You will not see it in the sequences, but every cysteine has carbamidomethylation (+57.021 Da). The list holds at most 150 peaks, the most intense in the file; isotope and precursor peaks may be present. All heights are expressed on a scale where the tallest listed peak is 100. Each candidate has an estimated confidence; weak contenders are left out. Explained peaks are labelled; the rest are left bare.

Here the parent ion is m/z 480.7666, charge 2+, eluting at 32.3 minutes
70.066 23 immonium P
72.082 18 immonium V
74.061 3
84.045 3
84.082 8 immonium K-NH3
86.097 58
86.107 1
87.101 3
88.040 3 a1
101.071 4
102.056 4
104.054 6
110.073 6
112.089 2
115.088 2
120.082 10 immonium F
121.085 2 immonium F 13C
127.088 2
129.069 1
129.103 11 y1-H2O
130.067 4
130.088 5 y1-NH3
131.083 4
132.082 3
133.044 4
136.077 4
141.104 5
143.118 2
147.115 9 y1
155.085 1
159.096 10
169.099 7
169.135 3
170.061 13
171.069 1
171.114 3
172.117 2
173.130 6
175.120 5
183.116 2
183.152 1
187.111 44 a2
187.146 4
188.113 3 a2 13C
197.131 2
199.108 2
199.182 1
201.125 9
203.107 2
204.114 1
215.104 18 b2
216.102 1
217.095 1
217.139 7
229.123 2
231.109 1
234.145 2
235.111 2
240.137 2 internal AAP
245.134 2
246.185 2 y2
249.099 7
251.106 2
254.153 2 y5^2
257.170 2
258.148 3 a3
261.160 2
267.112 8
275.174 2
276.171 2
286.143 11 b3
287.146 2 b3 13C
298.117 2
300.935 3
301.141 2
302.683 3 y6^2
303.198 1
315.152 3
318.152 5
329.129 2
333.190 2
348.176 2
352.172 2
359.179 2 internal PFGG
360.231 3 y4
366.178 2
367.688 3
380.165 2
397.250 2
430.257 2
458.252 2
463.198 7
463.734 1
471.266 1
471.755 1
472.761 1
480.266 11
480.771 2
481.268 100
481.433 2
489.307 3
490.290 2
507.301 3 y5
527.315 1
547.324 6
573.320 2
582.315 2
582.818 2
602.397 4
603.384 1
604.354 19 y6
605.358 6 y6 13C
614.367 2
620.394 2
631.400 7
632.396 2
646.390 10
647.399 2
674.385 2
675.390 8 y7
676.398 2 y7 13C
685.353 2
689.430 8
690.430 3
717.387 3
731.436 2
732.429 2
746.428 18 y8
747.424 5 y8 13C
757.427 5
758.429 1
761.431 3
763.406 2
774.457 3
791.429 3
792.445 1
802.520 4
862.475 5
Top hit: DVAAPFGGVK
Probability: 0.99
Competing matches: nothing close
Calculated mass: 959.5076 Da
Precursor mass error: +11.5 ppm
Intensity explained: 33%
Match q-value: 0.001
Protein: Mitochondrial 10-formyltetrahydrofolate dehydrogenase (ALDH1L2, Q3SY69)
Protein positions: 888-897
Taxon: Homo sapiens
Order taken from the database: D1-V2

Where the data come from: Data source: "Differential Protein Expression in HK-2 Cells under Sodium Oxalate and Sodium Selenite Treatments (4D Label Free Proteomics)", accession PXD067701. This one is from Homo sapiens. Sample conditions: strain: HK-2; material: cells. Enzyme used for proteolysis: trypsin. MS/MS on Q Exactive, fragmentation by HCD.